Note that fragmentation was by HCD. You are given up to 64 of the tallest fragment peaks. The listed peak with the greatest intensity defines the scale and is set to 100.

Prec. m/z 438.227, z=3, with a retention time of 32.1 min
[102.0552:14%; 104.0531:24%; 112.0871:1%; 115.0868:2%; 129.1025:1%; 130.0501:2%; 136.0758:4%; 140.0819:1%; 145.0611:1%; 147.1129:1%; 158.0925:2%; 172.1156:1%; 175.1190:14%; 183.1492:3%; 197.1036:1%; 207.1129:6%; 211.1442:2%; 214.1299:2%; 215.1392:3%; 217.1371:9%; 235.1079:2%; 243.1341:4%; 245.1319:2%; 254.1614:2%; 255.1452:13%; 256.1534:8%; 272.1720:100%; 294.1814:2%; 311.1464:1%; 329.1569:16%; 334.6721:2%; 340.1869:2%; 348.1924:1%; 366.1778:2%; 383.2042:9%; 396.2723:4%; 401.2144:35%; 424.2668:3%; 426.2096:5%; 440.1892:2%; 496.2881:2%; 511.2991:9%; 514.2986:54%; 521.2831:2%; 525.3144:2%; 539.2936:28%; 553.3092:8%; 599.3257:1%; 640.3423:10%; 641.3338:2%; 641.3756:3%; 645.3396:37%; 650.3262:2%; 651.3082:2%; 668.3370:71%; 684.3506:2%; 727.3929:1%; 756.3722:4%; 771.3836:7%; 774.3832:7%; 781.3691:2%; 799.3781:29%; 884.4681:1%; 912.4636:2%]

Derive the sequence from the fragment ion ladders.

For the precursor at m/z 438.227 in charge state 3+, the neutral mass is 1311.659 Da.

y fragments, read from the C-terminus, starting with one water and one proton (19.018):
y1 175.1190: +156.1012 = R
y2 272.1720: +97.0530 = P
y3 401.2144: +129.0424 = E
y4 514.2986: +113.0842 = L/I
y5 645.3396: +131.0410 = M
y6 774.3832: +129.0436 = E
Taking the last y ion from MH+ leaves 538.28 = residues not identified by this step

In the b series, reading runs from the N-terminus and begins at a proton (1.007):
b? 329.1569: +328.1496 = residues not identified by this step
b? 426.2096: +97.0527 = P
b? 539.2936: +113.0840 = L/I
b? 668.3370: +129.0434 = E
b? 799.3781: +131.0411 = M
b? 912.4636: +113.0855 = L/I
Last b -> MH+ - H2O (whole peptide): 382.19 = residues not identified by this step

That gives <328.1496>PLEMLEPR; these steps do not settle the rest. L is written for L/I.

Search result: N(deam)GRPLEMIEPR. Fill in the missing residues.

The gap of 328.1496 is N(deam)GR, calculated 328.150.
Calculated mass 1311.661 Da; observed 1311.659 Da.

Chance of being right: 0.99
Fragment matches:
immonium E 102.0552
immonium M 104.0531
immonium R-NH3 112.0871
a2 145.0611
y1-NH3 158.0925
y1 175.1190
internal PL-CO 183.1492
internal PL 211.1442
internal GR 214.1299
internal LE-CO 215.1392
internal MI-CO 217.1371
internal LE 243.1341
internal MI 245.1319
y2-H2O 254.1614
y2-NH3 255.1452
y2 272.1720
b3-H2O 311.1464
b3 329.1569
b6^2 334.6721
internal PLE 340.1869
y3-H2O 383.2042
y3 401.2144
internal GRPL 424.2668
b4 426.2096
y4-H2O 496.2881
a5 511.2991
y4 514.2986
b5-H2O 521.2831
b5 539.2936
y10^2 599.3257
a6 640.3423
y5 645.3396
b6-H2O 650.3262
b6-NH3 651.3082
b6 668.3370
y6-H2O 756.3722
a7 771.3836
y6 774.3832
b7-H2O 781.3691
b7 799.3781
a8 884.4681
b8 912.4636